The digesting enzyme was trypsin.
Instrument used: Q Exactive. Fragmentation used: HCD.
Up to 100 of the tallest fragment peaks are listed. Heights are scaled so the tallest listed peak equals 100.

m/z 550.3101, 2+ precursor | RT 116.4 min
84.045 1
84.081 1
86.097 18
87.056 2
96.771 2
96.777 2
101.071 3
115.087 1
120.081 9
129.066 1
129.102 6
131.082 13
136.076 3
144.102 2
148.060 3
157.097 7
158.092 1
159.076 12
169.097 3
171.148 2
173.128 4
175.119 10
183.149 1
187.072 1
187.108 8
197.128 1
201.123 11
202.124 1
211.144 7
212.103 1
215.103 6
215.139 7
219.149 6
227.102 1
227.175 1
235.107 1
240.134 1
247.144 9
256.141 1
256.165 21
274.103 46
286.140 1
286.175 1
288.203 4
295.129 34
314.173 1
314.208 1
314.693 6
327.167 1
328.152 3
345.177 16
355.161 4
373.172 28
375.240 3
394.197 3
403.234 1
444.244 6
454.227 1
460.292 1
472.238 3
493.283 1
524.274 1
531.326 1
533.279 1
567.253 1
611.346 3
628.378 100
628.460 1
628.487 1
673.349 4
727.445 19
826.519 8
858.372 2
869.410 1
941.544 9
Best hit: SADVVPALTAR, 0.99
Mods: none | Precursor mass error: +2.1 ppm | Explained intensity: 66% | Bond coverage: 7 of 10 | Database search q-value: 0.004 | Precursor neutral mass: 1098.606 Da | Termini: one end was not made by the enzyme | Stretches of unproven order: S1-A2, L8-A10
Peak annotations:
- 628.378: y6
- 274.103: b3
- 373.172: b4
- 727.445: y7
- 86.097: imm. L/I
- 345.177: a4
- 131.082: a2
- 159.076: b2
- 175.119: y1
- 941.544: y9
- 826.519: y8
- 187.108: int(DV-CO)
- 215.139: int(LT)
- 215.103: int(DV)
- 314.693: y6^2+
- 444.244: a5
- 355.161: b4-H2O
- 169.097: int(PA)
- 611.346: y6-NH3
- 472.238: b5
- 531.326: y5
- 286.140: int(ADV)
- 197.128: int(VP)
- 187.072: int(AD)
- 314.173: int(DVV)
- 454.227: b5-H2O
- 158.092: y1-NH3
- 460.292: y4
- 286.175: int(ALT)